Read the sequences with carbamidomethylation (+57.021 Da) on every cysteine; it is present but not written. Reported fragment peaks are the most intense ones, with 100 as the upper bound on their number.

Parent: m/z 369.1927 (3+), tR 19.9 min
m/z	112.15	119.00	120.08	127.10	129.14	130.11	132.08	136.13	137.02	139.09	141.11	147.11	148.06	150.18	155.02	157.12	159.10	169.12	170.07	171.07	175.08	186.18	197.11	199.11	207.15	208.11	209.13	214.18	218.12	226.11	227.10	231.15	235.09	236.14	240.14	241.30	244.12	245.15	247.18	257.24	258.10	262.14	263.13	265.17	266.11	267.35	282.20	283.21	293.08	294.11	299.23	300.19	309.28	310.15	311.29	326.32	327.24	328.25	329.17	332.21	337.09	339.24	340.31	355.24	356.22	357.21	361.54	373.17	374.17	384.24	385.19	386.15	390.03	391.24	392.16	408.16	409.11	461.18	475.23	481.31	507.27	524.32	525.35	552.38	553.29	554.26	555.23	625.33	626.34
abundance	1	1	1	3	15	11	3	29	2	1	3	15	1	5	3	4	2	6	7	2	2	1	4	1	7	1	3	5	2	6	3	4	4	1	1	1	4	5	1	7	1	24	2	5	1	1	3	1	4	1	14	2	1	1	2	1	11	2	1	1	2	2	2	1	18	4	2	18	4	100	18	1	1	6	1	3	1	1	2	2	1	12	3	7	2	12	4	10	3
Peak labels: 147.11 y1 +K, 262.14 y2 +D, 391.24 y3 +E, 554.26 y4 +Y, 625.33 y5 +A, 214.18 b2 +RG, 327.24 b3 +I, 384.24 b4 +G, 552.38 b6 +PA, 244.12 y2-H2O, 245.15 y2-NH3, 373.17 y3-H2O, 197.11 b2-NH3, 299.23 a3, 356.22 a4, 129.14 a1 or y1-H2O, 136.13 immonium Y, 385.19 b4 M+1, 392.16 y3 M+1, 553.29 b6 M+1, 555.23 y4 M+1, 626.34 y5 M+1
Leading candidate: RGIGPAYEDK
Probability correct: 99%
Runners-up: none
Mods: none
Formula: C48H76N14O16
Theoretical neutral mass: 1104.5564 Da
Error: -0.1 ppm
Explained intensity: 64%
Bond coverage: 8 of 9
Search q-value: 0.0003

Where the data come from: Organisms in this study: Rhizobium sp. Leaf68 and Sphingomonas sp. Leaf257. The protease used was trypsin. The fragmentation method was HCD, and the measurements were made on Orbitrap Fusion. The fragment scans are low resolution (about ±0.5 m/z).